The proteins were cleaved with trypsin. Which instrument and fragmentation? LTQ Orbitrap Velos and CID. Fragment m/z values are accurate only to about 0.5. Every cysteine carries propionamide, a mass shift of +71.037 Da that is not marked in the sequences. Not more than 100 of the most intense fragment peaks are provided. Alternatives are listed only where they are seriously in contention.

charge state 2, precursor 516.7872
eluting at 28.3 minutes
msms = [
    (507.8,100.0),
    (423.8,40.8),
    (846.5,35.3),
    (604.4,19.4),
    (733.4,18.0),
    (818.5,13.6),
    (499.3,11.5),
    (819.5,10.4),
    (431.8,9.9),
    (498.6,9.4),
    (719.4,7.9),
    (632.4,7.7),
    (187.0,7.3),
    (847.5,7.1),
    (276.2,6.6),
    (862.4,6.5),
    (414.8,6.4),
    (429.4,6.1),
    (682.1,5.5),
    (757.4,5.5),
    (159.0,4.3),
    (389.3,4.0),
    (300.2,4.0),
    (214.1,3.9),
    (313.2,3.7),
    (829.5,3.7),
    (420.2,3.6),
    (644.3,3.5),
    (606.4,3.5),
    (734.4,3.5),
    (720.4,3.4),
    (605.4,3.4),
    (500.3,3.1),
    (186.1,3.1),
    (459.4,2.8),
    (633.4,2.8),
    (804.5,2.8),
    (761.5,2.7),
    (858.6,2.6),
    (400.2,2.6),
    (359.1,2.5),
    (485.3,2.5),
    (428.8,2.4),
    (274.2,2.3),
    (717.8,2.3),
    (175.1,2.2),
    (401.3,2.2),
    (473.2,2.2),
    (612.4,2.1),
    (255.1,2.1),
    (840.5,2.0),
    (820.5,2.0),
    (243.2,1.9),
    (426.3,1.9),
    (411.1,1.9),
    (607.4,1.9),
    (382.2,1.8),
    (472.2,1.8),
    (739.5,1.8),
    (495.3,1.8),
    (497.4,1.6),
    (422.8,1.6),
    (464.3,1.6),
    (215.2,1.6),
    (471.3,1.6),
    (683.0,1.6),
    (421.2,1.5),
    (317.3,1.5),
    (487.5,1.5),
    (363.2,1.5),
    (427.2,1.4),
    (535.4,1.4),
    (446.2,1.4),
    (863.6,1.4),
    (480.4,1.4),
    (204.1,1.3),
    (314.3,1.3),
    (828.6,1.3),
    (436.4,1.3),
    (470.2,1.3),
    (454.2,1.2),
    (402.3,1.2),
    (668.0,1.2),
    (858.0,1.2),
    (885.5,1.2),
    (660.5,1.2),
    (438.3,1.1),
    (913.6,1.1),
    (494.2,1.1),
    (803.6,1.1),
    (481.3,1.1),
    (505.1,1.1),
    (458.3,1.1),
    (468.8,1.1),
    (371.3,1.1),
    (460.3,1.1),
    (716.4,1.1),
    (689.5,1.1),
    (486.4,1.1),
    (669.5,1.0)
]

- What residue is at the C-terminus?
  R (arginine).

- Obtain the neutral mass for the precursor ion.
  The expression (m/z − 1.00728) × 2 evaluates to 1031.560 Da.

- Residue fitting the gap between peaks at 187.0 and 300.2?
  Gap of 113.2 observed, consistent with residue mass 113.1 for leucine or isoleucine (L/I).

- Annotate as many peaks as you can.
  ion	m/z
prec-H2O^2	507.8
y7^2	423.8
y7	846.5
y5	604.4
y6	733.4
y4-H2O	499.3
b2	187.0
y7 13C	847.5
y2	276.2
b4	429.4
b7	757.4
y3	389.3
b3	300.2
y7-NH3	829.5
b6	644.3
y6 13C	734.4
y5 13C	605.4
y1	175.1

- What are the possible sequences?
  1. SVLESQITR [firm]